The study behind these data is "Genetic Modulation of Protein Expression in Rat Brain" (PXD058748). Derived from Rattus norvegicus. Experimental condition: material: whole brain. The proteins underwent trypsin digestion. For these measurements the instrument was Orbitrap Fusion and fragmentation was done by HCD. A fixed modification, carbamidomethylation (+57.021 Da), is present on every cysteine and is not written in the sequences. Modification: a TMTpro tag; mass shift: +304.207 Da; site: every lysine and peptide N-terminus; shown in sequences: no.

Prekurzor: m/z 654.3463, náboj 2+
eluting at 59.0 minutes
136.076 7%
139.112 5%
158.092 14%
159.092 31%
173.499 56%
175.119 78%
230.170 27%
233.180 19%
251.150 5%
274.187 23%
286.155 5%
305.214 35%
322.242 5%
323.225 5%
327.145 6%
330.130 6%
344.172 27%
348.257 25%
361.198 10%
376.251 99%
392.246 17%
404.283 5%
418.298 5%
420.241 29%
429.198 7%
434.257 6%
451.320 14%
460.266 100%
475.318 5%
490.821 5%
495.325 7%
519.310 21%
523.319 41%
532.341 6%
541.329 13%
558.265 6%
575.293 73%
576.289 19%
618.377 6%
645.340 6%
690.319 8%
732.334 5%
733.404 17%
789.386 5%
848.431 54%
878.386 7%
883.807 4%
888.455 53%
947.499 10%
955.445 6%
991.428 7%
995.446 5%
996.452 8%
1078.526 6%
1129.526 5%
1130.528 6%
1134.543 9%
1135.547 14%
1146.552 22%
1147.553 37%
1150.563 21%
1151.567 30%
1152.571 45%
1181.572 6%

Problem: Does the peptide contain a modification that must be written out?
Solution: None to report.

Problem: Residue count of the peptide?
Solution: 8 residues in total.

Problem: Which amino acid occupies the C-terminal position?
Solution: R (arginine).

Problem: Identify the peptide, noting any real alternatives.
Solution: DVVDDVWR [99%]

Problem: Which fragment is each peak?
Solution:
- 158.092: y1-NH3
- 159.092: immonium W
- 175.119: y1
- 286.155: int(VW)
- 305.214: cleaved tag
- 330.130: int(VDD)
- 344.172: y2-NH3
- 361.198: y2
- 392.246: a1
- 420.241: b1
- 429.198: int(VVDD)
- 460.266: y3
- 519.310: b2
- 558.265: y4-NH3
- 575.293: y4
- 618.377: b3
- 645.340: prec-H2O++
- 690.319: y5
- 733.404: b4
- 789.386: y6
- 848.431: b5
- 888.455: y7
- 947.499: b6